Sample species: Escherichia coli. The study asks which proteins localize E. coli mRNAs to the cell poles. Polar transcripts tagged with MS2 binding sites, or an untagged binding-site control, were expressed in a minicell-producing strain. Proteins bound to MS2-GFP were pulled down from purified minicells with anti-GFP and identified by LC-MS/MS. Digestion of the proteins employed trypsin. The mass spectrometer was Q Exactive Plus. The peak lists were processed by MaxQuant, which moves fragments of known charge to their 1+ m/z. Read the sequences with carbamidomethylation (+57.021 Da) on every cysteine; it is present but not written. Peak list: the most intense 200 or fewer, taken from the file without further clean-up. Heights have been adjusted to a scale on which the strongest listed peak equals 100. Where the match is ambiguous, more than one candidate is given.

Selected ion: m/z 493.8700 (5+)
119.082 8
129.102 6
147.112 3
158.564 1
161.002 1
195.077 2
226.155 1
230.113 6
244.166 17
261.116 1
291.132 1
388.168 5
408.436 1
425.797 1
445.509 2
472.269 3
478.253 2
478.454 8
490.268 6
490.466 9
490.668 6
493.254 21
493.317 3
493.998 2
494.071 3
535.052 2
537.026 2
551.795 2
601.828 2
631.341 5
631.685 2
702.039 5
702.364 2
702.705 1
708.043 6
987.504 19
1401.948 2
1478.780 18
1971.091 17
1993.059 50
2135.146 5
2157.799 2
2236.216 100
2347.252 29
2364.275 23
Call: TQTAERPSTTRPARQQAVIEPK
Confidence: 60%
Measured neutral mass: 2464.314 Da
Ion assignments: 129.102 y1-H2O | 147.112 y1 | 226.155 y2-H2O | 230.113 b2 | 244.166 y2 | 490.268 prec-H2O^5 | 490.466 prec-NH3^5 | 490.668 prec-NH3^5 13C | 2236.216 y20 | 2347.252 y21-NH3 | 2364.275 y21